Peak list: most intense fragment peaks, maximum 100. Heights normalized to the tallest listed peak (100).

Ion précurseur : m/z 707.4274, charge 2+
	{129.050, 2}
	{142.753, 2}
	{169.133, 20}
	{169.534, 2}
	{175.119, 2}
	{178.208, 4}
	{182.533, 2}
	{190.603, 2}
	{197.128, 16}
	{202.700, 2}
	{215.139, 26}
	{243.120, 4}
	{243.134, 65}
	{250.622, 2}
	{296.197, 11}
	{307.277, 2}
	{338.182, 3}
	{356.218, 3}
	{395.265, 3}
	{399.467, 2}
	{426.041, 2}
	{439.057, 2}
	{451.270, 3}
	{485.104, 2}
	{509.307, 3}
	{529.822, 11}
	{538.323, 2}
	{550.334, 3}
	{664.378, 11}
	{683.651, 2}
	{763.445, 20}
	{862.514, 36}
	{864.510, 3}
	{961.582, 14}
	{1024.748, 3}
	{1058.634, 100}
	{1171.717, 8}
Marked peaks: y1 +R 175.12 | y2 +Y 338.18 | y3 +L 451.27 | y4 +V 550.33 | y5 +N 664.38 | y6 +V 763.45 | y7 +V 862.51 | y8 +V 961.58 | y9 +P 1058.63 | y9^2+ 529.82 | y10 +I 1171.72 | b2 +IE 243.13 | b3 +I 356.22 | b8 864.51 | a2 215.14 | internal PV-28 169.13 | internal PV 197.13 | internal PVV 296.20 | internal PVVV 395.27 | internal PVVVN 509.31
Best hit: IEIPVVVNVLYR, probability 0.99
PTMs: none
Calculated mass: 1412.8391 Da
Precursor mass error: +0.8 ppm
Matched intensity: 91%
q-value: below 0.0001
Protein's organism: Flavobacterium johnsoniae
Measured neutral mass: 1412.840 Da
Residues whose order the peaks leave open: I1-E2

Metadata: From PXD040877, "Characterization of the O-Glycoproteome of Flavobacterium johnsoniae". Sampled organism(s): Flavobacterium johnsoniae UW101. Proteins were cut into peptides with trypsin. For these measurements the instrument was Orbitrap Fusion Lumos.